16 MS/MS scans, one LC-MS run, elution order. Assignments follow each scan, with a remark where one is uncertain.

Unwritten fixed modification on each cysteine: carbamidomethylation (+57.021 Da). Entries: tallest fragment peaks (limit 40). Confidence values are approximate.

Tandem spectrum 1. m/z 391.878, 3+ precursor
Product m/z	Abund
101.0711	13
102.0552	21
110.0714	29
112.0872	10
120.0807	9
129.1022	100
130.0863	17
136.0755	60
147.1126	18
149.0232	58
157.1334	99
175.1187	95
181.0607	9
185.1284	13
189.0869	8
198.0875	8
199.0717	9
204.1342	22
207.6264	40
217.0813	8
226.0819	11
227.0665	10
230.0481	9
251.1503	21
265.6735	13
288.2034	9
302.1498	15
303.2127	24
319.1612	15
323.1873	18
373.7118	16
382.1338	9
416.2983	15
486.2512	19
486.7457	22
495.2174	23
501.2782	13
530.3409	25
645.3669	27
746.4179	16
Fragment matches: y1 at 175.1187 | y2 at 303.2127 | y3 at 416.2983 | y4 at 530.3409 | y4^2 at 265.6735 | y5 at 645.3669 | y5^2 at 323.1873 | y6 at 746.4179 | y6^2 at 373.7118 | b2 at 185.1284 | y8-18^2 at 486.2512 | y8-17^2 at 486.7457 | a2 at 157.1334 | int. DT-28 at 189.0869 | int. DT-18 at 199.0717 | int. DT at 217.0813 | imm(Q) at 101.0711 | imm(R-17) at 112.0872
Best hit: AIQDTN(+0.98)NLKR (confidence 98%)

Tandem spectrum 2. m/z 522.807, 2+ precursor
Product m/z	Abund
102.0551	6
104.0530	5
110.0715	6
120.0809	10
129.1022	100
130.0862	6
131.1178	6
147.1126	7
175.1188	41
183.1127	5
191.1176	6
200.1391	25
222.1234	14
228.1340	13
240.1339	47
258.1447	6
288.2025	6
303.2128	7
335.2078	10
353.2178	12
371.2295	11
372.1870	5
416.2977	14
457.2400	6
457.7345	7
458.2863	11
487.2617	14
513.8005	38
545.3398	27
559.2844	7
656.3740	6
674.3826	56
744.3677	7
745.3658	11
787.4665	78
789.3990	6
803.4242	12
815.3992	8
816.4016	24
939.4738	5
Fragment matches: y1 at 175.1188 | y2 at 303.2128 | y3 at 416.2977 | y4 at 545.3398 | y5 at 674.3826 | y6 at 787.4665 | y7^2 at 458.2863 | b2 at 258.1447 | b3 at 371.2295 | y5-18 at 656.3740 | b2-18 at 240.1339 | b3-18 at 353.2178 | a1 at 102.0551 | prec-18^2 at 513.8005
Best hit: EKLEELKR (confidence 90%)

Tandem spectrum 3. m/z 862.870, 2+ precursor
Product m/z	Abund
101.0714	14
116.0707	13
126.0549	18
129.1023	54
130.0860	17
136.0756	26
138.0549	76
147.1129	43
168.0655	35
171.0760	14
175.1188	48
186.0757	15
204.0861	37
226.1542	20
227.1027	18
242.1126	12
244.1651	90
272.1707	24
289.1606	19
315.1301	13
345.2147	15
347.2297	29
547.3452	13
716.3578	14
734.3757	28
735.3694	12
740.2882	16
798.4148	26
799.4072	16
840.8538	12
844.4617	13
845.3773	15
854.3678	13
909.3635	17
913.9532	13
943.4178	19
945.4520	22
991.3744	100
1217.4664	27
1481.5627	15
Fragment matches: y1 at 147.1129 | y2 at 244.1651 | y3 at 345.2147 | y6 at 734.3757 | b7 at 991.3744 | b9 at 1217.4664 | b11 at 1481.5627 | y1-18 at 129.1023 | y1-17 at 130.0860 | y2-18 at 226.1542 | y6-18 at 716.3578 | prec-17^2 at 854.3678 | imm(Y) at 136.0756
Best hit: NREEEW(+31.99)DPEYTPK (confidence 35%)

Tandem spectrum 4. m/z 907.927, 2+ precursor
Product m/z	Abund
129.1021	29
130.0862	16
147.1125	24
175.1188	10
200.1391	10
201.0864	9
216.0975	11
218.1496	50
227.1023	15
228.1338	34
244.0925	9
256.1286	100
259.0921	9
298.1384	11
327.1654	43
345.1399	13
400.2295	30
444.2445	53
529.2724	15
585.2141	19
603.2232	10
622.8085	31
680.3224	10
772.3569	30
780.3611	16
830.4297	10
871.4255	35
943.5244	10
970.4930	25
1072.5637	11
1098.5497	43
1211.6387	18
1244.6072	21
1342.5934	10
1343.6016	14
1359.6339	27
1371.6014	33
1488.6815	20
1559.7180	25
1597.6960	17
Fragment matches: y1 at 147.1125 | y2 at 218.1496 | y4 at 444.2445 | y7 at 830.4297 | y8 at 943.5244 | y9 at 1072.5637 | y11 at 1244.6072 | y11^2 at 622.8085 | y12 at 1359.6339 | y12^2 at 680.3224 | y13 at 1488.6815 | y14 at 1559.7180 | y14^2 at 780.3611 | b3 at 256.1286 | b4 at 327.1654 | b13 at 1371.6014 | b15 at 1597.6960 | y1-18 at 129.1021 | y1-17 at 130.0862 | y2-18 at 200.1391 | a3 at 228.1338 | a13 at 1343.6016 | int. AE at 201.0864 | int. EP at 227.1023 | int. PEA at 298.1384
Best hit: (+27.99)-GAVAEDGDELRTEPEAK (confidence 85%)

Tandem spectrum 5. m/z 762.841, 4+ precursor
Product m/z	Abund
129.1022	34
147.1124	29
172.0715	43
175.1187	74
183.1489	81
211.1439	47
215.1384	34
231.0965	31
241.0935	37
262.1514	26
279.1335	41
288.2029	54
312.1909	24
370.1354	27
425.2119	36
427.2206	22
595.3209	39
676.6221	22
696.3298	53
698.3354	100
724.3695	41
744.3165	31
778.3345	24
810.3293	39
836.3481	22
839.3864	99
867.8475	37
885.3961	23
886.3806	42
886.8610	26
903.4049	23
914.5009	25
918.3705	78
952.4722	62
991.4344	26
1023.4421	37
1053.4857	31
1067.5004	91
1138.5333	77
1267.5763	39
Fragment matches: y1 at 175.1187 | y14^2 at 810.3293 | y15^2 at 867.8475 | y16^2 at 918.3705 | y18^2 at 1023.4421 | b2 at 231.0965 | b9 at 903.4049 | y14-64^2 at 778.3345 | y18-64^2 at 991.4344 | b9-18 at 885.3961 | b9-17 at 886.3806 | int. PLT at 312.1909 | int. PLTN(+0.98) at 427.2206
Best hit: TEAQSLDSAVPLTN(+0.98)GDTEDDADKM(+15.99)HVDR selected as M+1 (confidence 85%)

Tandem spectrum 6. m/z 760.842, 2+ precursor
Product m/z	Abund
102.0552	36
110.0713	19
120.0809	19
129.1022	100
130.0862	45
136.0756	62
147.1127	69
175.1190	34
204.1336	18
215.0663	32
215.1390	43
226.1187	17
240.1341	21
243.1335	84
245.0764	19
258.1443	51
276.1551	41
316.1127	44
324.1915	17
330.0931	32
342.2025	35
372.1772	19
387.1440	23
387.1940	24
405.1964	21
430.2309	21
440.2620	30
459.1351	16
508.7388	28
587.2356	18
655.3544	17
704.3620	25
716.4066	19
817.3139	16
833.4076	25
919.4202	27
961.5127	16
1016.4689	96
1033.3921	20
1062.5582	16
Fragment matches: y1 at 147.1127 | y2 at 276.1551 | y3 at 405.1964 | y5 at 704.3620 | y6 at 833.4076 | b2 at 215.0663 | b3 at 330.0931 | b4 at 459.1351 | b7 at 817.3139 | y1-18 at 129.1022 | y1-17 at 130.0862 | y2-18 at 258.1443 | int. ADE at 316.1127 | int. IEE at 372.1772 | imm(E) at 102.0552
Best hit: (+27.99)-DADETKEWIEEK (confidence 85%)

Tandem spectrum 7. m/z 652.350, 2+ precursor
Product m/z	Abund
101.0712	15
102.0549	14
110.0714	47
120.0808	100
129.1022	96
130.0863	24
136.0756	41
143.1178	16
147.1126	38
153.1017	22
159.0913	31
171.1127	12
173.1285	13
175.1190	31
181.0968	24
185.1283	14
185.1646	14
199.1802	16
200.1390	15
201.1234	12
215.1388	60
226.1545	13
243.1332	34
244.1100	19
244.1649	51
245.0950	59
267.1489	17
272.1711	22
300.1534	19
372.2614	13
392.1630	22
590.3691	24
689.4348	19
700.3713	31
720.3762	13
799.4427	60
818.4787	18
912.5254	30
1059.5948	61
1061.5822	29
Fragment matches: y1 at 175.1190 | y2 at 272.1711 | y6 at 700.3713 | y7 at 799.4427 | y8 at 912.5254 | y9 at 1059.5948 | b2 at 245.0950 | b3 at 392.1630 | b2-64 at 181.0968 | imm(F) at 120.0808
Best hit: PM(+15.99)FIVNTNVPR (confidence 75%)

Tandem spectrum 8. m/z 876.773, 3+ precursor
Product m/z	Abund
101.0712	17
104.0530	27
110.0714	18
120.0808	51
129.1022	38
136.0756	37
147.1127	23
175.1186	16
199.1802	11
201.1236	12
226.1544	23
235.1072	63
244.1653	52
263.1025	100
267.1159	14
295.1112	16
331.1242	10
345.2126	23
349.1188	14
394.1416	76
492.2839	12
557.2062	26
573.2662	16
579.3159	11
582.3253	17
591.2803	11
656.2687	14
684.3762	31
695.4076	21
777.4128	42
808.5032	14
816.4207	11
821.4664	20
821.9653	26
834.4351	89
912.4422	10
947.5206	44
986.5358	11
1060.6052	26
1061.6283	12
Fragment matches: y1 at 147.1127 | y2 at 244.1653 | y3 at 345.2126 | y5 at 579.3159 | y7 at 777.4128 | y8 at 834.4351 | y9 at 947.5206 | y10 at 1060.6052 | y15^2 at 821.4664 | b2 at 263.1025 | b3 at 394.1416 | b4 at 557.2062 | b5 at 656.2687 | y1-18 at 129.1022 | y2-18 at 226.1544 | y8-18 at 816.4207 | a2 at 235.1072 | int. MY-28 at 267.1159 | int. MY at 295.1112 | int. SQD at 331.1242 | int. PKDQL at 582.3253 | int. PKDQLL at 695.4076 | imm(Q) at 101.0712 | imm(M) at 104.0530 | imm(F) at 120.0808 | imm(Y) at 136.0756 | y15^2 13C at 821.9653
Best hit: DFMYVSQDPKDQLLLGPTYATPK selected as M+1 (confidence 85%)

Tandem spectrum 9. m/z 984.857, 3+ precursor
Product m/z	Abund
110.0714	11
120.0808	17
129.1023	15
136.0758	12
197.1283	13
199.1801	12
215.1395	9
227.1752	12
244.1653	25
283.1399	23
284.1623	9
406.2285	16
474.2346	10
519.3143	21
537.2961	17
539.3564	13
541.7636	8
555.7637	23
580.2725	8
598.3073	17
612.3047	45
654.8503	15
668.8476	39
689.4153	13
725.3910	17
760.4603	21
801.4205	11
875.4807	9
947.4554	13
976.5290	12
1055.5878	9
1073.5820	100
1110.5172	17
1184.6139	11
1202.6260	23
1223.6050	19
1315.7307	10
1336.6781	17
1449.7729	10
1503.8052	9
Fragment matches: y4 at 406.2285 | y5 at 519.3143 | y7 at 689.4153 | y8 at 760.4603 | y9 at 875.4807 | y10 at 976.5290 | y11 at 1073.5820 | y11^2 at 537.2961 | y12 at 1202.6260 | y15 at 1503.8052 | b8 at 947.4554 | b8^2 at 474.2346 | b9 at 1110.5172 | b9^2 at 555.7637 | b10 at 1223.6050 | b10^2 at 612.3047 | b11 at 1336.6781 | b11^2 at 668.8476 | b12 at 1449.7729 | b12^2 at 725.3910 | y1-18 at 129.1023 | y12-18 at 1184.6139 | a2 at 215.1395 | int. IL-28 at 199.1801 | int. IL at 227.1752 | imm(H) at 110.0714 | imm(Y) at 136.0758
Best hit: EID(-18.01)KNDHLYILLSTLEPTDAGILGTTK (confidence 40%); else EIDKND(-18.01)HLYILLSTLEPTDAGILGTTK (confidence 40%); else E(-18.01)IDKNDHLYILLSTLEPTDAGILGTTK (confidence 10%)
The site of the modification is ambiguous.

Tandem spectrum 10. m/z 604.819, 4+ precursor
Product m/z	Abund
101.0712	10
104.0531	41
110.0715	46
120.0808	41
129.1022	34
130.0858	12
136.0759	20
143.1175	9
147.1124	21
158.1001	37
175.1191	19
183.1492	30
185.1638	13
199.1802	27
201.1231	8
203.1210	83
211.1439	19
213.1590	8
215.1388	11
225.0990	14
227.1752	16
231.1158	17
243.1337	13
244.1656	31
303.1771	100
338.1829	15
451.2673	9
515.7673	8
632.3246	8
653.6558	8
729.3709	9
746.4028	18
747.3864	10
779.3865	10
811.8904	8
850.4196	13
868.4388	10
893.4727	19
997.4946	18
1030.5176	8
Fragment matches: y1 at 147.1124 | y6 at 746.4028 | y7 at 893.4727 | y8^2 at 515.7673 | y16^3 at 653.6558 | b2 at 231.1158 | y1-18 at 129.1022 | y1-17 at 130.0858 | y6-17 at 729.3709 | a2 at 203.1210 | int. VL-28 at 185.1638 | int. LL-28 at 199.1802 | int. LS at 201.1231 | int. VL at 213.1590 | int. IE-28 at 215.1388 | int. SH at 225.0990 | int. LL at 227.1752 | int. IE at 243.1337 | int. LSH at 338.1829 | int. LLSH at 451.2673 | imm(Q) at 101.0712 | imm(M) at 104.0531 | imm(H) at 110.0715 | imm(F) at 120.0808 | imm(Y) at 136.0759
Best hit: MVLLSHIEAYVEHFTQEQLK selected as M+1 (confidence 90%)

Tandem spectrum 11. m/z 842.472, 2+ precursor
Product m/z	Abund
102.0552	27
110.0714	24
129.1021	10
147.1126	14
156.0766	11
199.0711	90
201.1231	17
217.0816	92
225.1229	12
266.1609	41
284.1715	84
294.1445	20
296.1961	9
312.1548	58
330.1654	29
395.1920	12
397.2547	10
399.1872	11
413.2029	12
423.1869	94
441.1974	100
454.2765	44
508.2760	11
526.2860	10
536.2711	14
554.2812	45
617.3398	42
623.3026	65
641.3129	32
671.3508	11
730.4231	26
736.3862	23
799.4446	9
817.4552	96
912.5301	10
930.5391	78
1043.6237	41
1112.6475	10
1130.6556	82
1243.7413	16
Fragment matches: y1 at 147.1126 | y2 at 284.1715 | y3 at 397.2547 | y4 at 454.2765 | y5 at 617.3398 | y6 at 730.4231 | y7 at 817.4552 | y8 at 930.5391 | y9 at 1043.6237 | y10 at 1130.6556 | y11 at 1243.7413 | b3 at 330.1654 | b4 at 441.1974 | b5 at 554.2812 | b6 at 641.3129 | y1-18 at 129.1021 | y2-18 at 266.1609 | y7-18 at 799.4446 | y8-18 at 912.5301 | y10-18 at 1112.6475 | b2-18 at 225.1229 | b3-18 at 312.1548 | b4-18 at 423.1869 | b5-18 at 536.2711 | b6-18 at 623.3026 | b7-18 at 736.3862 | a1 at 102.0552 | a4 at 413.2029 | a5 at 526.2860 | int. SE(-18.01) at 199.0711 | int. LS at 201.1231 | int. SE(-18.01)LS at 399.1872 | imm(H) at 110.0714
Best hit: ELSE(-18.01)LSLLSLYGIHK (confidence 40%); else E(-18.01)LSELSLLSLYGIHK (confidence 25%); else ELS(-18.01)ELSLLSLYGIHK (confidence 20%)
The site of the modification is ambiguous.

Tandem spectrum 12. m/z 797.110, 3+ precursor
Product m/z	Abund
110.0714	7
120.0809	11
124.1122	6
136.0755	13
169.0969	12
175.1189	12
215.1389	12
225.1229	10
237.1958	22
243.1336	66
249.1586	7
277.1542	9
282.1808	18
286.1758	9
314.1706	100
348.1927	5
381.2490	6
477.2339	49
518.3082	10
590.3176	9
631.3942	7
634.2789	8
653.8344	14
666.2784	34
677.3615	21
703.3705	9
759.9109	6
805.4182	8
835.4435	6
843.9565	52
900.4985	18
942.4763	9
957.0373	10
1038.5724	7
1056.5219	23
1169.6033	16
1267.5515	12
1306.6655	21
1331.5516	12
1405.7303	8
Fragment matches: y1 at 175.1189 | y5 at 677.3615 | y6 at 805.4182 | y7 at 942.4763 | y8 at 1056.5219 | y9 at 1169.6033 | y10 at 1306.6655 | y10^2 at 653.8344 | y11 at 1405.7303 | y11^2 at 703.3705 | y12^2 at 759.9109 | y14^2 at 843.9565 | y15^2 at 900.4985 | y16^2 at 957.0373 | y17^2 at 1038.5724 | b2 at 243.1336 | b3 at 314.1706 | b4 at 477.2339 | b5 at 590.3176 | y14-17^2 at 835.4435 | b2-18 at 225.1229 | a2 at 215.1389 | a3 at 286.1758 | int. PA at 169.0969 | int. YL-28 at 249.1586 | int. YL at 277.1542 | int. LPA at 282.1808 | int. LAY at 348.1927 | int. PAIV at 381.2490 | int. PAIVH at 518.3082 | int. PAIVHI at 631.3942 | imm(H) at 110.0714 | imm(Y) at 136.0755
Best hit: (+27.99)-TLAYLLPAIVHINHQPYLER (confidence 90%)

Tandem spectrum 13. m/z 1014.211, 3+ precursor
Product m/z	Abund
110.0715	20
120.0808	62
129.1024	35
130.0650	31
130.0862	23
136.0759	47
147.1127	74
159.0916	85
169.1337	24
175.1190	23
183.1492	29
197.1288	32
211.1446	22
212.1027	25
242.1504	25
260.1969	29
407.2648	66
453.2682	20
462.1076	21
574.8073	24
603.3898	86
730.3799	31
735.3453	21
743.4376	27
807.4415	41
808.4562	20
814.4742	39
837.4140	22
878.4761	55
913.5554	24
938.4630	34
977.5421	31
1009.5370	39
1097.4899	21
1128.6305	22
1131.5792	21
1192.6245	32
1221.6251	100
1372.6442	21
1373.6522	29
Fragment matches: y1 at 147.1127 | y2 at 260.1969 | y3 at 407.2648 | y5 at 603.3898 | y7 at 807.4415 | y8 at 878.4761 | y9 at 977.5421 | y11 at 1192.6245 | b7 at 837.4140 | b8 at 938.4630 | b10^2 at 574.8073 | y1-18 at 129.1024 | y1-17 at 130.0862 | b10-17 at 1131.5792 | b13-18^2 at 730.3799 | int. PV-28 at 169.1337 | int. PL-28 at 183.1492 | int. PV at 197.1288 | int. PL at 211.1446 | int. PLLE at 453.2682 | imm(H) at 110.0715 | imm(F) at 120.0808 | imm(W) at 159.0916
Best hit: QEPFHVVTPLLESWALSQVAGM(+15.99)PVFLK selected as M+1 (confidence 90%)

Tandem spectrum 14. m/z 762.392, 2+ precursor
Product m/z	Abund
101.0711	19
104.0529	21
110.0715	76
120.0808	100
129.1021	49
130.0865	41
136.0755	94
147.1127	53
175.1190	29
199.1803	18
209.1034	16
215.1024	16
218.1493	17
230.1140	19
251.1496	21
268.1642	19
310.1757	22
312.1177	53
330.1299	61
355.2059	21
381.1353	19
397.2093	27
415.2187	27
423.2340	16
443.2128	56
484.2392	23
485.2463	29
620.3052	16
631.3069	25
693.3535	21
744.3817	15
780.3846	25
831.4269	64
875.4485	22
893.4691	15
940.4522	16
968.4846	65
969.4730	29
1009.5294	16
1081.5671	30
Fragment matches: y1 at 147.1127 | y2 at 310.1757 | y3 at 397.2093 | y4 at 484.2392 | y5 at 631.3069 | y6 at 744.3817 | y7 at 831.4269 | y8 at 968.4846 | y9 at 1081.5671 | b2 at 215.1024 | b3 at 330.1299 | b4 at 443.2128 | b6 at 693.3535 | b7 at 780.3846 | b8 at 893.4691 | y1-18 at 129.1021 | y1-17 at 130.0865 | b3-18 at 312.1177 | b8-18 at 875.4485 | a4 at 415.2187 | int. LH at 251.1496 | int. HSIF at 485.2463 | imm(H) at 110.0715 | imm(F) at 120.0808 | imm(Y) at 136.0755
Best hit: (+27.99)-VSDILHSIFSSYK (confidence 90%)

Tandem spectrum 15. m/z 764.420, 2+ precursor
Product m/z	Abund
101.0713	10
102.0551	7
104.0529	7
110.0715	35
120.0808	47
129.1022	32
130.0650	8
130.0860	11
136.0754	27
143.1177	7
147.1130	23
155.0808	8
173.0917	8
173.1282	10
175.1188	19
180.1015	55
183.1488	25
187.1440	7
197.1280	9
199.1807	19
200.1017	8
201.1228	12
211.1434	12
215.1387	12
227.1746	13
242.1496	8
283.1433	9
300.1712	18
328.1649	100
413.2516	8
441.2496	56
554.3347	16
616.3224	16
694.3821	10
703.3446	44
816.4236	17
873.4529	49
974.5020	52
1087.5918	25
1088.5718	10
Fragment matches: y1 at 175.1188 | y5 at 616.3224 | y6 at 703.3446 | y7 at 816.4236 | y8 at 873.4529 | y9 at 974.5020 | y10 at 1087.5918 | b2 at 328.1649 | b3 at 441.2496 | b4 at 554.3347 | b6-18 at 694.3821 | a2 at 300.1712 | a3 at 413.2516 | int. IS-28 at 173.1282 | int. LT-28 at 187.1440 | int. LT-18 at 197.1280 | int. LL-28 at 199.1807 | int. AQ at 200.1017 | int. IS at 201.1228 | int. LT at 215.1387 | int. LL at 227.1746 | imm(Q) at 101.0713
Best hit: (+27.99)-WLLLTGISAQQNR (confidence 90%)

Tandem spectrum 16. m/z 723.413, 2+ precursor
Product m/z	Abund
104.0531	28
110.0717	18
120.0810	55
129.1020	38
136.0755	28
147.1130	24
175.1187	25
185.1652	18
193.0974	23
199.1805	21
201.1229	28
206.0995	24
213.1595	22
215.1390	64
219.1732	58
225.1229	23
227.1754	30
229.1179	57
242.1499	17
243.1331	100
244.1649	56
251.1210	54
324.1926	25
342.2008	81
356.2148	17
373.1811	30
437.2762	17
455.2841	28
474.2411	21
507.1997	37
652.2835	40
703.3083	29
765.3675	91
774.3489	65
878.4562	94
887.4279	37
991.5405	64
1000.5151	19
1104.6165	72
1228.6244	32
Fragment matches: y1 at 175.1187 | y4 at 652.2835 | y5 at 765.3675 | y6 at 878.4562 | y7 at 991.5405 | y8 at 1104.6165 | b2 at 243.1331 | b3 at 342.2008 | b4 at 455.2841 | y3-17 at 507.1997 | b2-18 at 225.1229 | b3-18 at 324.1926 | b4-18 at 437.2762 | a2 at 215.1390 | int. LV-28 at 185.1652 | int. LL-28 at 199.1805 | int. LV at 213.1595 | int. LL at 227.1754 | int. LQ at 242.1499 | imm(M) at 104.0531
Best hit: ELVLLLLQW(+31.99)MR (confidence 65%); else ELVLLLLQWM(+31.99)R (confidence 25%)
The site of the modification is ambiguous.

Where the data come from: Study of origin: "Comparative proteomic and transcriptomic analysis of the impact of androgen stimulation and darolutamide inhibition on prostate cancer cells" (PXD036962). The sample analysed here came from Homo sapiens. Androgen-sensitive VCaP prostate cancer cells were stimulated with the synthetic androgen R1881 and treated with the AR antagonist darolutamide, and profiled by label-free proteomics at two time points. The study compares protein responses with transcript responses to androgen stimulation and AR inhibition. Cleaved with trypsin. Instrument: Q Exactive Plus, HCD.